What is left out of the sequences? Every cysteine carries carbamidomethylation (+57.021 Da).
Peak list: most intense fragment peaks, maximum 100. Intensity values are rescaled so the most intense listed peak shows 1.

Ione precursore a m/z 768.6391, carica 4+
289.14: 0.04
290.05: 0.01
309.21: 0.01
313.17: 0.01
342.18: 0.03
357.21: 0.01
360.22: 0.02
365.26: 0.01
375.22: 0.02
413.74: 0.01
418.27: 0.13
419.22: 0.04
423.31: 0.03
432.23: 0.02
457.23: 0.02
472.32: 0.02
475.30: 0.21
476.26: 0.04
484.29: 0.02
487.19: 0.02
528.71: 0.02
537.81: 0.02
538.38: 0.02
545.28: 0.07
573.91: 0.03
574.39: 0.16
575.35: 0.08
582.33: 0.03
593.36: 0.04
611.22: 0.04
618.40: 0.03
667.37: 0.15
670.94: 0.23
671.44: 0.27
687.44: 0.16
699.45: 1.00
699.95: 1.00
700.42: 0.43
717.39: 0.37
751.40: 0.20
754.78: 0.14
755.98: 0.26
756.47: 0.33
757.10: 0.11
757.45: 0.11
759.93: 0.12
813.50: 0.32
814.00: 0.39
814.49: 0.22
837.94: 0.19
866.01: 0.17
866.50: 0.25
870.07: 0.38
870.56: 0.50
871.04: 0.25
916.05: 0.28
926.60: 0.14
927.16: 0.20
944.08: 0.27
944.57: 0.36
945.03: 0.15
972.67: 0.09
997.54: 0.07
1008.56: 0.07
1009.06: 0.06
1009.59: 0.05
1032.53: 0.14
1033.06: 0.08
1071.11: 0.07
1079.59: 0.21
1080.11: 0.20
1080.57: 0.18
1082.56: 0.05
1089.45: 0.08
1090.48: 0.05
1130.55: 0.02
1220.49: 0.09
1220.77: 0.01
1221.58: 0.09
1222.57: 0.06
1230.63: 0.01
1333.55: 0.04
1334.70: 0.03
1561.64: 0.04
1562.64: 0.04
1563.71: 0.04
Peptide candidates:
1. TCAVDAVGADEMILDIGPDSAAALGEILRK (very likely, 90%)
Modifications: only the fixed ones
Bond coverage: 11 of 29
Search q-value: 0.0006
Taxon: Acidithiobacillus caldus
Order taken from the database: T1-V4, D5-A6, G8-E11, P18-D19, S20-K30
Explained peaks: {"432.23": "b4", "618.40": "b6", "667.37": "b13 2+", "670.94": "y13 2+", "699.45": "y14 2+ or b7-H2O", "717.39": "b7", "755.98": "y15 2+", "813.50": "y16 2+", "837.94": "b16 2+", "866.50": "b17 2+", "870.07": "y17 2+", "926.60": "y18 2+", "972.67": "b19 2+", "1089.45": "b11", "1090.48": "b11 13C", "1220.49": "b12", "1333.55": "b13", "1334.70": "b13 13C", "1561.64": "b15", "1562.64": "b15 13C"}

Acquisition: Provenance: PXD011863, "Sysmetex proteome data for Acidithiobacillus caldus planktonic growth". Organism: Acidithiobacillus caldus. Sample details: material: planktonic cells. Proteins were proteolysed with trypsin. Note that the instrument was LTQ Orbitrap Elite. Expect fragment mass errors of up to 0.5 m/z.